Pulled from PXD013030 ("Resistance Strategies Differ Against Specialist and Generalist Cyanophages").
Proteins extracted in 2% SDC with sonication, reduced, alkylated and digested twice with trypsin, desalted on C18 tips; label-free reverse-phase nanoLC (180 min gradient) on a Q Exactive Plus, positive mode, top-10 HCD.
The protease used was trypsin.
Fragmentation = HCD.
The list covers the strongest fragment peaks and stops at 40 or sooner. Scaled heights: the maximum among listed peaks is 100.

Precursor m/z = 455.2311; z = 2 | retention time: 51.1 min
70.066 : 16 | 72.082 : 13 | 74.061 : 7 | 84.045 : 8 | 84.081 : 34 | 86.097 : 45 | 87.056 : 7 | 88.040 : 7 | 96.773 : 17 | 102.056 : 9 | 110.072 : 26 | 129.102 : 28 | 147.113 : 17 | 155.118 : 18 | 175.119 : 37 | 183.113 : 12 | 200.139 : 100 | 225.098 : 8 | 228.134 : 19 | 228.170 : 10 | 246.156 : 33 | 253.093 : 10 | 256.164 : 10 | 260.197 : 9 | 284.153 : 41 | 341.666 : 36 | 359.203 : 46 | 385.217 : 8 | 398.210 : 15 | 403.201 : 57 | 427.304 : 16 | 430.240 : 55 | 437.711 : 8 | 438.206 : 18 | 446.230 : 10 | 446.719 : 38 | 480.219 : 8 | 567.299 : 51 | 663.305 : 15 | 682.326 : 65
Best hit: NIDHAPSR [0.99]
PTMs: none | Calculated mass: 908.4464 Da
Ions assigned:
175.12,y1
359.20,y3
430.24,y4
567.30,y5
284.15,y5^2
682.33,y6
341.67,y6^2
398.21,y7^2
228.13,b2
480.22,b4
87.06,a1
200.14,a2
446.72,prec-NH3^2
225.10,internal-DH-CO
253.09,internal-DH
70.07,imm. P
86.10,imm. L/I
88.04,imm. D
110.07,imm. H